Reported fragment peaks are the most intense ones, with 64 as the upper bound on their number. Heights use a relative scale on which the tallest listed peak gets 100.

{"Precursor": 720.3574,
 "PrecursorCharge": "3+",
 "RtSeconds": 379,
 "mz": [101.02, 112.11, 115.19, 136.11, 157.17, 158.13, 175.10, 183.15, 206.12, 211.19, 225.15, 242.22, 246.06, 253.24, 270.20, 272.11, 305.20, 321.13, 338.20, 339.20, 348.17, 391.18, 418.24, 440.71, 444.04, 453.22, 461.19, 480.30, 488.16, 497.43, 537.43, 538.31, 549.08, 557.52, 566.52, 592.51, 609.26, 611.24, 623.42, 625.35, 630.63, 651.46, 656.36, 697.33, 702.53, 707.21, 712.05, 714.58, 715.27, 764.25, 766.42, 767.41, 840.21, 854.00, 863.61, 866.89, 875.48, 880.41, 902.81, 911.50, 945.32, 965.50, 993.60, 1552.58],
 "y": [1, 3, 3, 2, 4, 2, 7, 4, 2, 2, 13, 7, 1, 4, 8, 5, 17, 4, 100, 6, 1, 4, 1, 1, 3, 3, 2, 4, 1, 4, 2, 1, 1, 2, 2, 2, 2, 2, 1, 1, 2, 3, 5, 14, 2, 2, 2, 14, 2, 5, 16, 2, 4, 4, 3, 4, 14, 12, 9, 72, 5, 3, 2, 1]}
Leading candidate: RIPLGNDNIQQEGDRDYR
Confidence in the match: almost certain
Mods: none; Calculated monoisotopic mass: 2158.0515 Da; Bond coverage: 11 of 17; Measured neutral mass: 2158.050 Da; Residues the ladder does not order: R1-I2, P3-L4, G5-N6, Q10-E12, G13-D14
Annotation: {"136.11": "immonium Y", "157.17": "y1-H2O", "175.10": "y1", "242.22": "a2", "253.24": "b2-NH3", "270.20": "b2", "305.20": "y4++", "321.13": "y2-NH3", "338.20": "y2", "391.18": "y6++", "453.22": "y3", "480.30": "b4", "497.43": "b9++", "609.26": "y4", "630.63": "y16+++", "651.46": "b6", "697.33": "y11++", "707.21": "y5-NH3", "714.58": "p-H2O+++", "764.25": "y6-NH3", "766.42": "b7", "767.41": "b7 isotope", "840.21": "y14++", "854.00": "b15++", "880.41": "b8", "902.81": "b16-H2O++ or b16-NH3++", "911.50": "b16++", "945.32": "y16++", "993.60": "b9"}

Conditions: Peptides were produced with trypsin as the protease. Instrument of acquisition: Orbitrap Fusion Lumos. Fragment masses are of low resolution, good to about 0.5 m/z.